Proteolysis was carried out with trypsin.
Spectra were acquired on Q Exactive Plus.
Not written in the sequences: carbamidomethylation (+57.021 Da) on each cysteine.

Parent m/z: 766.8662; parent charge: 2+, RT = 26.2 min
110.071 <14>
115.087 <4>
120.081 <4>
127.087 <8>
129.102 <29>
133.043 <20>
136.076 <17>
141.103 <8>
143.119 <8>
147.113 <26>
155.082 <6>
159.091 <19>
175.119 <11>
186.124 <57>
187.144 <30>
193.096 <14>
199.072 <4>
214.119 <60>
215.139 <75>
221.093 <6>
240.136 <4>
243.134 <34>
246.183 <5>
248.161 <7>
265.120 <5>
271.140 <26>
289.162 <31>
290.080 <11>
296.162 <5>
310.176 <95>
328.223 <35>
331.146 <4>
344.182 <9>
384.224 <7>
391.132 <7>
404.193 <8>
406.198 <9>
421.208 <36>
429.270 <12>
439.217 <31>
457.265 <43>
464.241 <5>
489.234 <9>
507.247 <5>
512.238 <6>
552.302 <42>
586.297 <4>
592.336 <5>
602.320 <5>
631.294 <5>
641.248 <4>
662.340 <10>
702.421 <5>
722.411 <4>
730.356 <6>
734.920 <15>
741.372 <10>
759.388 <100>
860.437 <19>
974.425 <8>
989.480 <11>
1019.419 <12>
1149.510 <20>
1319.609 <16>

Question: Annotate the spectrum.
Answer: 129.102: y1-H2O+ | 133.043: immonium C(cam) | 147.113: y1+ | 186.124: a2+ | 214.119: b2+ | 248.161: y2+ | 271.140: b3+ | 296.162: internal TPP | 331.146: internal GLC | 384.224: b4+ | 391.132: internal CET | 512.238: internal PPTSE | 662.340: y6+ | 741.372: y7-H2O+ | 759.388: y7+ | 860.437: y8+ | 989.480: y9+ | 1149.510: y10+ | 1319.609: y12+

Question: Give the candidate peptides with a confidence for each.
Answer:
#1 NVGLCETPPTSETK [0.99]

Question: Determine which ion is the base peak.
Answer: For m/z 759.388, the assignment is y7+: the last 7 residues (PPTSETK), charge 1+.